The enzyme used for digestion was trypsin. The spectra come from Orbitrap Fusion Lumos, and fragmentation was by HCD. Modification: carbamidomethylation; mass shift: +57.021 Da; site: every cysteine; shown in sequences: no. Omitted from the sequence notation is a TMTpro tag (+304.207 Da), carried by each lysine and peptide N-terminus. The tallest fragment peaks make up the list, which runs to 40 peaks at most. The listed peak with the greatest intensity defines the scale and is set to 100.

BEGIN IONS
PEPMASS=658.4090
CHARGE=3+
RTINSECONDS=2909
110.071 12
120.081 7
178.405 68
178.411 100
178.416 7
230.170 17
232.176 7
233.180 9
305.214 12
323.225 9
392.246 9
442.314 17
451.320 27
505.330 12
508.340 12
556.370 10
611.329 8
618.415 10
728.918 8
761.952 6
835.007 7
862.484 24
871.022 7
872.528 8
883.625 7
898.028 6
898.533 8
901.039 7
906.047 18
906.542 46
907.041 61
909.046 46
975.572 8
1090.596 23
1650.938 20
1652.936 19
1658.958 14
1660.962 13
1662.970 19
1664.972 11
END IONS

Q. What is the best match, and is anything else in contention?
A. SLEIDDLKK, high

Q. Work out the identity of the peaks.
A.
m/z 451.32: y1
m/z 883.63: y2
m/z 442.31: y2²⁺
m/z 556.37: y4²⁺
m/z 392.25: b1
m/z 505.33: b2
m/z 862.48: b5
m/z 1090.60: b7
m/z 761.95: b8²⁺
m/z 305.21: cleaved tag

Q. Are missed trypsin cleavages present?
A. 1; cleavage was missed after K8.

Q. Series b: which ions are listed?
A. b1, b2, b5, b7 and b8.

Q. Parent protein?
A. Eukaryotic translation initiation factor 3 subunit J (EIF3J, O75822), residues 190 to 198.